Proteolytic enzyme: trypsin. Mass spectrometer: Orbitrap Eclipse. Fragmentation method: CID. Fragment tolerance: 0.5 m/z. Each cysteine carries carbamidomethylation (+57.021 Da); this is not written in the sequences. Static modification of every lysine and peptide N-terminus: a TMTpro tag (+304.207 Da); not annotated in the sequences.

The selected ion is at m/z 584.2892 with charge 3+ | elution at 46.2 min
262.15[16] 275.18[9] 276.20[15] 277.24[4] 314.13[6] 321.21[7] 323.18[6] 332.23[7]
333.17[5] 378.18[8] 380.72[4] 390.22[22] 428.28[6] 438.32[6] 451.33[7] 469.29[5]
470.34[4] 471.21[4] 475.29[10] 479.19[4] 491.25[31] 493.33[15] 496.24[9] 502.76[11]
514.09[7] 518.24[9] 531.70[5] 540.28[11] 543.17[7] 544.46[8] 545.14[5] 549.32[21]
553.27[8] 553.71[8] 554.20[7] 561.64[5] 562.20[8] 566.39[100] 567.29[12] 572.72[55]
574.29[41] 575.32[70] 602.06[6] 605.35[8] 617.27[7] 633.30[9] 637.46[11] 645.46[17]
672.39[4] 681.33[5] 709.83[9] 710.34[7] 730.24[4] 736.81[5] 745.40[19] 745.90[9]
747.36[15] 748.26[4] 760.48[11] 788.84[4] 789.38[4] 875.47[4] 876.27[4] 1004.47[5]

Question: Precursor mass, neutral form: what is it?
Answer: The expression (m/z − 1.00728) × 3 evaluates to 1749.846 Da.

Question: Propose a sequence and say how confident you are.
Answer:
1. GLVADDENDQGASR, probability 99%

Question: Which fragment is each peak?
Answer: 262.15 is y2 | 390.22 is y4 | 475.29 is b2 | 496.24 is y9^2+ | 502.76 is b7^2+ | 518.24 is y5 | 553.71 is y10^2+ | 574.29 is b3 | 617.27 is b9^2+ | 633.30 is y6 | 645.46 is b4 | 681.33 is b10^2+ | 709.83 is b11^2+ | 745.40 is b12^2+ | 747.36 is y7 | 748.26 is y7 iso1 | 760.48 is b5 | 788.84 is b13^2+ | 875.47 is b6 | 1004.47 is b7